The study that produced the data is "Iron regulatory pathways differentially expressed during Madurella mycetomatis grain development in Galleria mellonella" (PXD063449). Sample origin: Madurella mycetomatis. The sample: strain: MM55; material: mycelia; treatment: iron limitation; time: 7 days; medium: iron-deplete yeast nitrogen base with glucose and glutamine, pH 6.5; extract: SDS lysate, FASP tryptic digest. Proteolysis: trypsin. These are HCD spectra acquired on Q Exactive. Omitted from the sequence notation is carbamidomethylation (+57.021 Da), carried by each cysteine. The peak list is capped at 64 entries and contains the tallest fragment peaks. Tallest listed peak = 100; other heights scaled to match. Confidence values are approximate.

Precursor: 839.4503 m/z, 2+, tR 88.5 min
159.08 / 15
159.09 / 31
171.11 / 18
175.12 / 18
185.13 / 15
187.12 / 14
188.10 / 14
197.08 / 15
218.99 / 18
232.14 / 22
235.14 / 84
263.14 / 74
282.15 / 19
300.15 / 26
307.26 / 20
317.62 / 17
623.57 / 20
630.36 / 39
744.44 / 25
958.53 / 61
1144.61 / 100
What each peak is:
159.08 int AS
159.09 imm W
171.11 int VA
175.12 y1
232.14 y2
235.14 a2
263.14 b2
282.15 int LGE-H2O
300.15 int LGE
630.36 y6
958.53 y9
1144.61 y10
Sequence: YVASIWSQLGELVGR (90%)
Mods: none; Molecular formula: C77H120N20O22; Theoretical neutral mass: 1676.8886 Da; Error: -1.5 ppm; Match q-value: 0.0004; Taxon: Madurella mycetomatis; Measured neutral mass: 1676.886 Da; Residues whose order the peaks leave open: Y1-V2, A3-I5, S7-L9, G10-V13